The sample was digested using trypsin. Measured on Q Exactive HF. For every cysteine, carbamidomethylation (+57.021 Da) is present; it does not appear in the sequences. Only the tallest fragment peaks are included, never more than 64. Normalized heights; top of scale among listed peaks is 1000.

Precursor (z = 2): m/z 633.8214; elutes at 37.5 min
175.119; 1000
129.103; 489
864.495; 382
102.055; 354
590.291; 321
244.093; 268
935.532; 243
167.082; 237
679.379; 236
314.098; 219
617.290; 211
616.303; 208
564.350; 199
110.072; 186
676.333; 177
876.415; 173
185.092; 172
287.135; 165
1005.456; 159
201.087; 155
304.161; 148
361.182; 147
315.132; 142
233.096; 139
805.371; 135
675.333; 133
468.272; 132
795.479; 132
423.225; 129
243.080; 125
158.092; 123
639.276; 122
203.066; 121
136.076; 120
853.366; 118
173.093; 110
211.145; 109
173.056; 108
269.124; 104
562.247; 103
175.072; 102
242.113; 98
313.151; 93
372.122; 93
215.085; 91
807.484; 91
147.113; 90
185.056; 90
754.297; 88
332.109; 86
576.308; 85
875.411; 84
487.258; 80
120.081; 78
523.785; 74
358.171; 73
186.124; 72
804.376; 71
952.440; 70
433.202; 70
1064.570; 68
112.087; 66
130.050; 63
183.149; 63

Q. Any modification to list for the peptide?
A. No, none to report.

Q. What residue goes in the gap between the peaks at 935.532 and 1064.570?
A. The match is glutamate (E): gap 129.038, residue mass 129.043.

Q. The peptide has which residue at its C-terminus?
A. R, that is, arginine.

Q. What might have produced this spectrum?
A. DSEAGKDLLYR 99%

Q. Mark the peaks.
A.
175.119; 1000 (y1)
129.103; 489 (?)
864.495; 382 (y7)
102.055; 354 (immonium E)
590.291; 321 (?)
244.093; 268 (?)
935.532; 243 (y8)
167.082; 237 (?)
679.379; 236 (y5)
314.098; 219 (b3-H2O)
617.290; 211 (?)
616.303; 208 (?)
564.350; 199 (y4)
110.072; 186 (?)
676.333; 177 (?)
876.415; 173 (?)
185.092; 172 (?)
287.135; 165 (?)
1005.456; 159 (?)
201.087; 155 (?)
304.161; 148 (?)
361.182; 147 (?)
315.132; 142 (?)
233.096; 139 (?)
805.371; 135 (?)
675.333; 133 (?)
468.272; 132 (y8^2+)
795.479; 132 (?)
423.225; 129 (?)
243.080; 125 (?)
158.092; 123 (y1-NH3)
639.276; 122 (?)
203.066; 121 (b2)
136.076; 120 (immonium Y)
853.366; 118 (?)
173.093; 110 (?)
211.145; 109 (?)
173.056; 108 (?)
269.124; 104 (?)
562.247; 103 (?)
175.072; 102 (a2)
242.113; 98 (?)
313.151; 93 (?)
372.122; 93 (?)
215.085; 91 (?)
807.484; 91 (?)
147.113; 90 (?)
185.056; 90 (b2-H2O)
754.297; 88 (?)
332.109; 86 (b3)
576.308; 85 (y10^2+)
875.411; 84 (?)
487.258; 80 (?)
120.081; 78 (?)
523.785; 74 (y9-H2O^2+)
358.171; 73 (?)
186.124; 72 (?)
804.376; 71 (?)
952.440; 70 (?)
433.202; 70 (?)
1064.570; 68 (y9)
112.087; 66 (immonium R-NH3)
130.050; 63 (?)
183.149; 63 (?)
Apparently also in the isolation window: EMEAELEEER, charge 2, m/z 632.77; its peaks: 304.161 (y2) | 433.202 (y3) | 562.247 (y4) | 675.333 (y5) | 804.376 (y6) | 875.411 (y7)